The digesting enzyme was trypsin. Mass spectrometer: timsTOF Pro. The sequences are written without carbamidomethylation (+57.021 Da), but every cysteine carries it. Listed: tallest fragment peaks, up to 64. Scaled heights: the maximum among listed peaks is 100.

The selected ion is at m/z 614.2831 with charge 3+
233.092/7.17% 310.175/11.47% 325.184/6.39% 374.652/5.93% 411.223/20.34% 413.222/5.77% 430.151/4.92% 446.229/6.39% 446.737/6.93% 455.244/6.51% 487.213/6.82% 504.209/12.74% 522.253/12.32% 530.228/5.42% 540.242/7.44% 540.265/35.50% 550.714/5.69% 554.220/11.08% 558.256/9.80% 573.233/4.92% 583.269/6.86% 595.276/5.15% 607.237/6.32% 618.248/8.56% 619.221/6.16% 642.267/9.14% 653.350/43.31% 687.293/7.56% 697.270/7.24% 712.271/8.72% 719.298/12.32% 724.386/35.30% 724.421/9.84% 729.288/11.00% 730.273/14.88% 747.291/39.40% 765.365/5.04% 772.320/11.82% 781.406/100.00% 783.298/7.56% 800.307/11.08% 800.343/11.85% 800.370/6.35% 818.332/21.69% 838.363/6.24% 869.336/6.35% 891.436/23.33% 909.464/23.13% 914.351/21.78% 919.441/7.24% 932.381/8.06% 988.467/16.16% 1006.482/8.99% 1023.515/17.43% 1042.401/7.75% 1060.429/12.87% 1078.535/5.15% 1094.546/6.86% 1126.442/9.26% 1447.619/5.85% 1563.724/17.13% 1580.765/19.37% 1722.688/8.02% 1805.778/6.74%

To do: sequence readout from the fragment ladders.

Taking the precursor at m/z 614.2831 with its charge of 3+, we get a neutral mass of 1839.827 Da.

Series: y; read from: C-terminus; start: water plus a proton (19.018):
y2 310.175: +291.157 = a mass that would fit K + Y
y3 411.223: +101.048 = T
y4 540.265: +129.042 = E
y5 653.350: +113.085 = L/I
y6 724.386: +71.036 = A
y7 781.406: +57.020 = G
y8 909.464: +128.058 = Q
y9 1023.515: +114.051 = N
y10 1094.546: +71.031 = A
y? 1580.765: +486.219 = a stretch of undetermined residues
From: last y ion; to: whole peptide (MH+); difference: 260.07 = a mass that would fit E + M

b ladder, read from the N-terminal end, beginning with a proton (1.007):
b? 504.209: +503.202 = a stretch of undetermined residues
b? 618.248: +114.039 = N
b? 747.291: +129.043 = E
b? 818.332: +71.041 = A
b? 932.381: +114.049 = N
b? 1060.429: +128.048 = Q

Joining the ladders at b 504.209 and y 1580.765: 243.13 = a mass that would fit D + K, or R + S

Together the steps give [gap 260.07][gap 243.13]NEANQGALET[gap 291.157], with each open stretch written as its mass. Any L could be I.

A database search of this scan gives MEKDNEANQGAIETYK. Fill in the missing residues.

ME weighs 260.083, for the gap of 260.07.
KD weighs 243.122, for the gap of 243.13.
YK weighs 291.158, for the gap of 291.157.
Its calculated mass is 1839.831 Da, and the precursor gives 1839.827.

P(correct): 99%
Peak annotations:
233.09: a2+
310.18: y2+
411.22: y3+
446.23: y8-H2O++
455.24: y8++
487.21: int. EKDN
504.21: b4+
522.25: y4-H2O+
540.27: y4+
550.71: b10-NH3++
618.25: b5+
653.35: y5+
719.30: a6+
724.39: y6+
729.29: b6-H2O+
730.27: b6-NH3+
747.29: b6+
781.41: y7+
818.33: b7+
909.46: y8+
914.35: b8-H2O+
932.38: b8+
1006.48: y9-NH3+
1023.52: y9+
1060.43: b9+
1094.55: y10+
1563.72: y14-NH3+
1580.77: y14+